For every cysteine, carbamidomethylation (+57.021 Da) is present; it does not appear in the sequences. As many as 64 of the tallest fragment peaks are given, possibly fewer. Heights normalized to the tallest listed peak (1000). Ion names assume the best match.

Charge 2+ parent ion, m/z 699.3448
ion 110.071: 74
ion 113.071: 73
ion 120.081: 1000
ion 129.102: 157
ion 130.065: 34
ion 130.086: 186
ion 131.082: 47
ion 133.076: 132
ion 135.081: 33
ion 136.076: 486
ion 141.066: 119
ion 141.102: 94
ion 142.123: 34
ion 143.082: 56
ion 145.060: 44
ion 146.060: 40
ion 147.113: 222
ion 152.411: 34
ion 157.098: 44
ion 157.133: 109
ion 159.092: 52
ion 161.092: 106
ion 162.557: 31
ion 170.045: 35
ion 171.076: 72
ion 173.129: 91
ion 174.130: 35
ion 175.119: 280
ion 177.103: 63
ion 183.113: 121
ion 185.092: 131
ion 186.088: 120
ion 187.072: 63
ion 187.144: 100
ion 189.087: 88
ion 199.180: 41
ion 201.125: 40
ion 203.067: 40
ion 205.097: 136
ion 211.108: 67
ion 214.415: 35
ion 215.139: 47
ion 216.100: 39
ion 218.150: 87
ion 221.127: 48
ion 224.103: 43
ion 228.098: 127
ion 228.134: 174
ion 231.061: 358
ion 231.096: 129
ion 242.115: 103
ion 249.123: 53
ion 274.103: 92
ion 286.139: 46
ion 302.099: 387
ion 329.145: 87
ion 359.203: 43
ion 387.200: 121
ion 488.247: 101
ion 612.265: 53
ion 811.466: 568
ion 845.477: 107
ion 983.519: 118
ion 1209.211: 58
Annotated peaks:
811.466 y7
302.099 b3
231.061 b2
175.119 y1
387.200 y3
983.519 y9
488.247 y4
274.103 a3
286.139 internal-LGD
203.067 a2
Best match: DDALGDPLLTPDR, fairly confident, 90%
Monoisotopic mass: 1396.6834 Da
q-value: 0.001
Neutral mass: 1396.675 Da

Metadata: This one is from Synechococcus elongatus PCC 7942 = FACHB-805. The sample: strain: PCC 7942; material: cells; genotype: sucrose export strain (CscB-SPS); extract: streptavidin-enriched biotinylated proteins; comparison: RpaA-APEX2 bait versus parent strain without fusion. Peptides were generated by digestion with trypsin. The instrument used was Q Exactive. Processing: isotope clusters collapsed and converted to charge 1; other peaks left as measured.